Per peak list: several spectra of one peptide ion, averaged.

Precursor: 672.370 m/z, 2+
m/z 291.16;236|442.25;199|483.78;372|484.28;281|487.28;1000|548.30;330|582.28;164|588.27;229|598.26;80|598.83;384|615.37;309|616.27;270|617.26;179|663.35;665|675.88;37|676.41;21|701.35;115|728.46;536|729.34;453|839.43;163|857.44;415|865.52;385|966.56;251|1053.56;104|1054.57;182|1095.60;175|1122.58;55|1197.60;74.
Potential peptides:
#1 FTETHLKPVSGK - very high
Modified residues: none | Theoretical neutral mass: 1342.7245 Da | Stretches of unproven order: P8-V9, S10-G11
What each peak is: 291.16 [y3], 483.78 [y9^2], 484.28 [y9^2 M+1], 487.28 [y5], 548.30 [y10^2], 588.27 [a5], 598.26 [b5-H2O], 598.83 [y11^2], 615.37 [y6], 616.27 [b5], 617.26 [b5 M+1], 663.35 [precursor-H2O^2], 701.35 [a6], 728.46 [y7], 729.34 [b6], 839.43 [b7-H2O], 857.44 [b7], 865.52 [y8], 966.56 [y9], 1053.56 [b9], 1095.60 [y10], 1122.58 [b10-H2O], 1197.60 [b11]

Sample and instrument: The biological material was derived from Zea mays. The data were collected using CID fragmentation.